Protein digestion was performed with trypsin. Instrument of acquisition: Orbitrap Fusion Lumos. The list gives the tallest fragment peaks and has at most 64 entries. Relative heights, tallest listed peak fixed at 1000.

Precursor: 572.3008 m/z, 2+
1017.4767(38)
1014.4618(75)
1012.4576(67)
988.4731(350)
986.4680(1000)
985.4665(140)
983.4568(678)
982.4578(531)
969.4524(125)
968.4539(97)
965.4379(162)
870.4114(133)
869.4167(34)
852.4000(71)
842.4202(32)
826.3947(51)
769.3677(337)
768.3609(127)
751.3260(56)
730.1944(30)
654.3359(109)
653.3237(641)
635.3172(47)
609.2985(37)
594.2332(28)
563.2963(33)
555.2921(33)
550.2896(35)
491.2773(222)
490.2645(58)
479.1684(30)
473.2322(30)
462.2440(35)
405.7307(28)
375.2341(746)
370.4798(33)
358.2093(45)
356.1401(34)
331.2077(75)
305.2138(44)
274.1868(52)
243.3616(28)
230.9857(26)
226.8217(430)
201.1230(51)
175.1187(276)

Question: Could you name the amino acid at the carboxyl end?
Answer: That is arginine (R).

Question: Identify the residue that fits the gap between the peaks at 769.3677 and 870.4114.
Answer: The gap amounts to 101.0437; the matching residue is threonine (T) at residue mass 101.0477.

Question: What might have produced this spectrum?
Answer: [+304.2071]-ADYDTVR
Est. probability: 99%

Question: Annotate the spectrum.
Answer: 175.1187: y1, 201.1230: internal TV, 274.1868: y2, 305.2138: tag ion, 358.2093: y3-NH3, 375.2341: y3, 473.2322: y4-NH3, 490.2645: y4, 491.2773: b2, 563.2963: prec-H2O²⁺, 635.3172: y5-H2O, 653.3237: y5, 654.3359: b3, 751.3260: y6-NH3, 769.3677: b4, 842.4202: a5, 852.4000: b5-H2O, 870.4114: b5

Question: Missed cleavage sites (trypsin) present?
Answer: No missed sites.

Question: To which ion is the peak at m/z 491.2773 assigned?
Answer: Peak m/z 491.2773 -> b2: the first 2 residues (AD), charge 1+.